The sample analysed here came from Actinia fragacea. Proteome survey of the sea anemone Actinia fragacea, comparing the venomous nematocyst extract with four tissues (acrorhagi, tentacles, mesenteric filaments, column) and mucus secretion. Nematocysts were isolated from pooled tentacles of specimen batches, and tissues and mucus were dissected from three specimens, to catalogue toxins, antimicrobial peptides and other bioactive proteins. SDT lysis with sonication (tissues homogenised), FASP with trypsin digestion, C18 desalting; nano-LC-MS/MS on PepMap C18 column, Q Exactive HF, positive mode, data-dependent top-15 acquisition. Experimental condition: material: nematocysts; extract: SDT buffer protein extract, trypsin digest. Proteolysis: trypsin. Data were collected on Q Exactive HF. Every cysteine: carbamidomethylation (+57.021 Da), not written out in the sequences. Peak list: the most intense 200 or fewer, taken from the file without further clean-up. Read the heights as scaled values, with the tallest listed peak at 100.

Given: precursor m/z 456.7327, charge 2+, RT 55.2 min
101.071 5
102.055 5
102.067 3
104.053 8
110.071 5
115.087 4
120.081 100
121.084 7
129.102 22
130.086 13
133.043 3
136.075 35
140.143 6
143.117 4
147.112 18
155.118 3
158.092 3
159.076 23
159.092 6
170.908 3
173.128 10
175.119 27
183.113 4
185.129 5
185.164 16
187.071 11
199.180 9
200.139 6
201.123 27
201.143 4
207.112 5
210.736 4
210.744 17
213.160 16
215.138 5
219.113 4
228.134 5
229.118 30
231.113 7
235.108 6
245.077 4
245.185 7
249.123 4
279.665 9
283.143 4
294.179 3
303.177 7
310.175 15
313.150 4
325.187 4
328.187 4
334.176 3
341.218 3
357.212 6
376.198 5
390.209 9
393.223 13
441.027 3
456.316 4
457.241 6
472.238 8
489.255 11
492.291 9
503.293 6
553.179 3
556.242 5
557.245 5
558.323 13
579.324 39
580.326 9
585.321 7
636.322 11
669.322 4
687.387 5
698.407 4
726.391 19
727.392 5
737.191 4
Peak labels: imm. F at 120.081, imm. F+i at 121.084, y1-NH3 at 158.092, a2 at 159.076, y1 at 175.119, b2 at 187.071, FSV internal at 334.176, y3-NH3 at 376.198, y7-H2O^2 at 390.209, y3 at 393.223, y4 at 492.291, y5 at 579.324, y5+i at 580.326, y6 at 726.391, y6+i at 727.392
Best candidate: DAFSVFAR (confidence 99%)
Modified residues: none; Calculated monoisotopic mass: 911.4501 Da; Mass error: +0.8 ppm; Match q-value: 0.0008; Measured neutral mass: 911.451 Da; Stretches of unproven order: D1-A2, F6-A7